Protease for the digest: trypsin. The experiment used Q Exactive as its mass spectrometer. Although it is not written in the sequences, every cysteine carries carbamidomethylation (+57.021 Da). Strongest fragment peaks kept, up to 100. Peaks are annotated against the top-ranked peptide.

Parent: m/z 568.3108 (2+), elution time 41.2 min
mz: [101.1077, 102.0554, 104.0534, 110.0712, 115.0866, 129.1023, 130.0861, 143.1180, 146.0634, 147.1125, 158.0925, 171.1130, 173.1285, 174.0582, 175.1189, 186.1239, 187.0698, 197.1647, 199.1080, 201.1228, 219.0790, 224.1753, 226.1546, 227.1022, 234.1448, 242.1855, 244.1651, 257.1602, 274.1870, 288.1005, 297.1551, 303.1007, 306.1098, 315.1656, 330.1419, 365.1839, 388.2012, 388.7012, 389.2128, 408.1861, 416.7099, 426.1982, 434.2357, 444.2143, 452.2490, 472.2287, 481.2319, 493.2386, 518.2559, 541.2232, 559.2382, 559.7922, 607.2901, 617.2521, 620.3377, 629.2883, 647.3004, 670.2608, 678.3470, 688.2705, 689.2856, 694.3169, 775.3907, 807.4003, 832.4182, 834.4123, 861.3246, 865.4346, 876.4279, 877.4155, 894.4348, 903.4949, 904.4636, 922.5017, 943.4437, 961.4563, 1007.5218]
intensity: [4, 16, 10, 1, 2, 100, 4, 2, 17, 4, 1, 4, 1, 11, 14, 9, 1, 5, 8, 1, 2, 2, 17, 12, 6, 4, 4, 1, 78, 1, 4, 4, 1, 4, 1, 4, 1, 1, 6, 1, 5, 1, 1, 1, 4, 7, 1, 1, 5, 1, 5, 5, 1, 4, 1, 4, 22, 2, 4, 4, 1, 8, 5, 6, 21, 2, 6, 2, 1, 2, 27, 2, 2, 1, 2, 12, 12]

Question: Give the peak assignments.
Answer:
101.1077 → a1+
104.0534 → imm. M
129.1023 → y1-H2O+
130.0861 → y1-NH3+
147.1125 → y1+
224.1753 → b2-H2O+
234.1448 → y2+
242.1855 → b2+
365.1839 → y3+
493.2386 → y4+
559.7922 → precursor-NH3++
607.2901 → y5+
694.3169 → y6+
807.4003 → y7+
876.4279 → y8-H2O+
877.4155 → y8-NH3+
894.4348 → y8+
1007.5218 → y9+

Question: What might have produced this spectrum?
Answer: KLSLSNQMSK - very high